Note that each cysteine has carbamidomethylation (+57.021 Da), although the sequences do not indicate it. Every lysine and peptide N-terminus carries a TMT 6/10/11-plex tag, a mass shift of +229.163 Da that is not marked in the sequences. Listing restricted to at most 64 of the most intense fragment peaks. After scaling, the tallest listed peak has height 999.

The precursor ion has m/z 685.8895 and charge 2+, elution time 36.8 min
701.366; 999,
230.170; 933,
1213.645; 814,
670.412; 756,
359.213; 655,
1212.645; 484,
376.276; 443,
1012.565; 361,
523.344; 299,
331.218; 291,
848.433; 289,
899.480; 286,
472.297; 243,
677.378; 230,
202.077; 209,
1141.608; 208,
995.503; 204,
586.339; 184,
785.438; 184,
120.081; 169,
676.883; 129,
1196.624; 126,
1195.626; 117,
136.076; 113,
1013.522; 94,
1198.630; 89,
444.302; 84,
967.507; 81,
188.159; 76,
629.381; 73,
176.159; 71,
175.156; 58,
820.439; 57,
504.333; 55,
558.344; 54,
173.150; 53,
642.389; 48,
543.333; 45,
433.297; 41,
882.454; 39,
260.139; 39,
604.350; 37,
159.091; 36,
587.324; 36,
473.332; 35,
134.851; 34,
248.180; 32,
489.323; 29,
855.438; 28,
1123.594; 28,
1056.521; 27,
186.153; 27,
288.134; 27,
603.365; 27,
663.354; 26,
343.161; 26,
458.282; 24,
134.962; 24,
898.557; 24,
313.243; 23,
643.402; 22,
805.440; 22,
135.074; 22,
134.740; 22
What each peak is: 376.276: y1, 523.344: y2, 670.412: y3, 785.438: y4, 899.480: y5, 1012.565: y6, 359.213: b1, 472.297: b2, 586.339: b3, 701.366: b4, 848.433: b5, 995.503: b6, 882.454: y5-NH3, 331.218: a1, 444.302: a2, 558.344: a3, 820.439: a5, 967.507: a6, 676.883: precursor-H2O++, 677.378: precursor-NH3++, 343.161: internal LND, 120.081: imm. F, 230.170: whole tag
First choice: ELNDFFK
Confidence: near certain
Molecular formula: C59[13C]8H101N11[15N]2O17 | Backbone bonds with an ion: 6 of 6 | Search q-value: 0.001

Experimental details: Species: Chryseobacterium sp. P567. Experimental condition: strain: WX1; material: cells; time: 24 h; medium: doxycycline degradation medium. The enzyme used for digestion was trypsin. Mass spectrometer: Orbitrap Exploris 480. Fragmentation method: HCD.